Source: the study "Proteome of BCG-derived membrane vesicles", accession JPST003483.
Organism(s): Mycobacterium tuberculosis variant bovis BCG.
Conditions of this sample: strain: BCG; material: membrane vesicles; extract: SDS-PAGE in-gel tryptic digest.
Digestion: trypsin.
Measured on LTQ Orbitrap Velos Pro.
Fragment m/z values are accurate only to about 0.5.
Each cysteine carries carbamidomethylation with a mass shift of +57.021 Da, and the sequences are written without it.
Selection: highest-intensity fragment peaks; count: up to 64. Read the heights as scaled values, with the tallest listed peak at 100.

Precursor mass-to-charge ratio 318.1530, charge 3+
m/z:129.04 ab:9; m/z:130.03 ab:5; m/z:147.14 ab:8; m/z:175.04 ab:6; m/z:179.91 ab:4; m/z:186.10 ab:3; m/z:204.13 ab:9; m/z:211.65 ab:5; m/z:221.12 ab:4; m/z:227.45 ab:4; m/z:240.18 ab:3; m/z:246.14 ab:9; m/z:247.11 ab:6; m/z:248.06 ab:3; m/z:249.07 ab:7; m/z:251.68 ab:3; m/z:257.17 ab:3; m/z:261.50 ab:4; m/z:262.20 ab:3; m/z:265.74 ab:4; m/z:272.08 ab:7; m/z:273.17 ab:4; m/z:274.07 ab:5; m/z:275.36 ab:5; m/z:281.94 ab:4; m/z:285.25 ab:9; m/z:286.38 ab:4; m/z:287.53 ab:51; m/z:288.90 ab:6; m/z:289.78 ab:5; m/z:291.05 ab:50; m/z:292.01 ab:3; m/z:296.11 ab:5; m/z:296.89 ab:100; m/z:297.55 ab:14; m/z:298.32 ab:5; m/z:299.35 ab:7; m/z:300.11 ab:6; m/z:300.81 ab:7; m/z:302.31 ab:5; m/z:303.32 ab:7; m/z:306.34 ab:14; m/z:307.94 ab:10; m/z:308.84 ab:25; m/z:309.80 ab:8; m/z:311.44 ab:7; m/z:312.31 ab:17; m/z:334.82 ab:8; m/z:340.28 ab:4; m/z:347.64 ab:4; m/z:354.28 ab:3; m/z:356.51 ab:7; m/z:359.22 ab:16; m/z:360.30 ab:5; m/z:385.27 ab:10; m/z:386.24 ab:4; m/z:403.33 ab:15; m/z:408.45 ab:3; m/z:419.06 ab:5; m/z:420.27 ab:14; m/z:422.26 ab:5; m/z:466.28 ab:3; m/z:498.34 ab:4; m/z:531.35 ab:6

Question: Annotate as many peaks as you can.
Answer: 175.04 y1+, 246.14 y2+, 359.22 y3+, 531.35 y5+, 403.33 y7++, 285.25 b2+, 297.55 b5++, 312.31 prec-H2O+++, 360.30 y3+ isotope

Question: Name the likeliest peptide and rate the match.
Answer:
- M(ox)HHGDLAR [99%]